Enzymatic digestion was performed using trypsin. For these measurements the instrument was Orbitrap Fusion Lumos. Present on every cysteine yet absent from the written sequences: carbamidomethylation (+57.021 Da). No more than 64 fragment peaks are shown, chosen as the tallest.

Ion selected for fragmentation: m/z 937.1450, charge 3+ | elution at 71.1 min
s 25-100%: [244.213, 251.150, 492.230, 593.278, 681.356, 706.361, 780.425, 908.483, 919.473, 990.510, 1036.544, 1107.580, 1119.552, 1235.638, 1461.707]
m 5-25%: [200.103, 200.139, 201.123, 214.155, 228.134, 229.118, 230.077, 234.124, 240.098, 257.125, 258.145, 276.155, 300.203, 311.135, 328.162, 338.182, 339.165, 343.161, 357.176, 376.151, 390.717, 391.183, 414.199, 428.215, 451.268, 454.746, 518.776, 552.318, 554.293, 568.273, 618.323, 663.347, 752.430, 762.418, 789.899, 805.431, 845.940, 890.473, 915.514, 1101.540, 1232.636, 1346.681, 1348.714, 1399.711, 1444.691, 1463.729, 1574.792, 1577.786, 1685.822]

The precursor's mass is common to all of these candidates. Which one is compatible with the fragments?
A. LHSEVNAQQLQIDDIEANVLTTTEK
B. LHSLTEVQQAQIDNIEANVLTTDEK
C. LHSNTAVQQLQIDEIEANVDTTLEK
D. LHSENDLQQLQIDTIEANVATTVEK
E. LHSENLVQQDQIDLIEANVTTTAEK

The answer is LHSLTEVQQAQIDNIEANVLTTDEK, option B. Matched ions (b and y): 4 for A, 31 for B, 12 for C, 3 for D and 3 for E.

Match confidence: very strong
Labelled peaks: QA internal at 200.10 | VQ-CO internal at 200.14 | SL internal at 201.12 | VQ internal at 228.13 | EV internal at 229.12 | DN internal at 230.08 | b2 at 251.15 | QQ internal at 257.13 | y2-H2O at 258.15 | y2 at 276.16 | QQA internal at 328.16 | b3 at 338.18 | EVQ-H2O internal at 339.17 | IDN internal at 343.16 | EVQ internal at 357.18 | b7++ at 390.72 | y3 at 391.18 | EANV internal at 414.20 | AQID internal at 428.22 | b4 at 451.27 | b8++ at 454.75 | y4 at 492.23 | b9++ at 518.78 | b5 at 552.32 | b10++ at 554.29 | y5 at 593.28 | b11++ at 618.32 | b6-H2O at 663.35 | b6 at 681.36 | y6 at 706.36 | a7 at 752.43 | b7-H2O at 762.42 | b7 at 780.43 | y7 at 805.43 | b15++ at 845.94 | b8-H2O at 890.47 | b8 at 908.48 | y8 at 919.47 | y9 at 990.51 | b9 at 1036.54 | y10-H2O at 1101.54 | b10 at 1107.58 | y10 at 1119.55 | y11 at 1232.64 | b11 at 1235.64 | y12 at 1346.68 | b12 at 1348.71 | y13-NH3 at 1444.69 | y13 at 1461.71 | y14 at 1574.79 | b14 at 1577.79 | y15-NH3 at 1685.82